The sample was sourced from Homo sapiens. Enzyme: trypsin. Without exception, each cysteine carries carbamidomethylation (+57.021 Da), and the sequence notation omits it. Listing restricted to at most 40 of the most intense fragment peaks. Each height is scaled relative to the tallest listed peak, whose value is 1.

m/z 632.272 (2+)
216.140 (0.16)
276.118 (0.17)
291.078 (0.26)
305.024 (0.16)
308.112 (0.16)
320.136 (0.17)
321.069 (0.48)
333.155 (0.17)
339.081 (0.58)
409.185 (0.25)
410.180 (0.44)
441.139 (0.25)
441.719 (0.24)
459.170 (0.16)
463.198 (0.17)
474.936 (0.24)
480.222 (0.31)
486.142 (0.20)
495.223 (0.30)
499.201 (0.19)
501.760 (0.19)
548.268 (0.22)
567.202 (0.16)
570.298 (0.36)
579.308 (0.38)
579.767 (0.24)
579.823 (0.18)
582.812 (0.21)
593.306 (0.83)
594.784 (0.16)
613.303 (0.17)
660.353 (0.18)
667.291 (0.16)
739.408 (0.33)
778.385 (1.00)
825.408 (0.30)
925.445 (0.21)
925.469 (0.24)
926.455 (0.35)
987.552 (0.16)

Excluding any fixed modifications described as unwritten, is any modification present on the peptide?
Nope.

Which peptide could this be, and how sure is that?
{"AAHEALGQFCC": "fairly confident, 90%"}

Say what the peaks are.
y2-18	321.069
internal GQF	333.155
y2	339.081
b4	409.185
b5	480.222
y3	486.142
b6	593.306
b8	778.385
b9	925.445

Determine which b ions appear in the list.
b4, b5, b6, b8 and b9.

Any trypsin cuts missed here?
None.

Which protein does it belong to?
Importin-4 (IPO4, Q8TEX9), residues 716 to 726.